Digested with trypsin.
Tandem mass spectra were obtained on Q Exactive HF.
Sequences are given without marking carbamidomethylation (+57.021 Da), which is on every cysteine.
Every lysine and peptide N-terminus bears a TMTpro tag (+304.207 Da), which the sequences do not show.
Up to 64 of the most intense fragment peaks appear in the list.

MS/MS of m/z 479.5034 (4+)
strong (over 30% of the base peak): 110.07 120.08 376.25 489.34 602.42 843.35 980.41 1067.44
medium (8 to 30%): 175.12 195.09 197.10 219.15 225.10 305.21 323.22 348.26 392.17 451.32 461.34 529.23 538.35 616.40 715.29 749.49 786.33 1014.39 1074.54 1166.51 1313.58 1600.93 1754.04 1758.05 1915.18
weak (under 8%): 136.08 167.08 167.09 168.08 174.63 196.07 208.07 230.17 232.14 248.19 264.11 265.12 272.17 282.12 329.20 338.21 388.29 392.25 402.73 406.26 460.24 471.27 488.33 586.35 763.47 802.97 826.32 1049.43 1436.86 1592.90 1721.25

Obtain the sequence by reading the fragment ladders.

Neutral precursor mass: 1913.984 Da, from m/z 479.5034 at charge 4+.

Reading the y ions from the C-terminus, with water plus a proton (19.018) as the start:
y1 175.12: +156.10 = R
y2 232.14: +57.02 = G
y3 392.17: +160.03 = C(+57.02)
y4 529.23: +137.06 = H
y? 715.29: +186.06 = a gap that may be W, or A + D, or E + G (this step gives no order)
y? 786.33: +71.04 = A
y? 843.35: +57.02 = G
y? 980.41: +137.06 = H
y? 1067.44: +87.03 = S
y? 1166.51: +99.07 = V
y? 1313.58: +147.07 = F
MH+ - last y ion: 601.41 = an unresolved gap

b series read N-terminus first; origin at a proton (1.007):
b1 376.25: +375.24 = A with the terminal +304.21
b2 489.34: +113.09 = L/I
b3 602.42: +113.08 = L/I
b4 749.49: +147.07 = F

That gives ALLFVSHGA{186.06}HCGR; these steps do not settle the rest. Leu and Ile weigh the same, so both are written L.

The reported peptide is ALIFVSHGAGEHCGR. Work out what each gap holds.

The gap of 186.06 is GE, calculated 186.064.
The peptide's calculated mass is 1913.985 Da.

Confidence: confident, 99%
Explained peaks: 110.07 imm H; 120.08 imm F; 167.09 internal HG-CO; 175.12 y1; 195.09 internal HG; 197.10 internal SH-CO; 225.10 internal SH; 232.14 y2; 264.11 internal SHG-H2O; 265.12 y4++; 282.12 internal SHG; 305.21 whole tag; 348.26 a1; 376.25 b1; 392.17 y3; 461.34 a2; 489.34 b2; 529.23 y4; 602.42 b3; 715.29 y6; 749.49 b4; 786.33 y7; 826.32 y8-NH3; 843.35 y8; 980.41 y9; 1049.43 y10-H2O; 1067.44 y10; 1166.51 y11; 1313.58 y12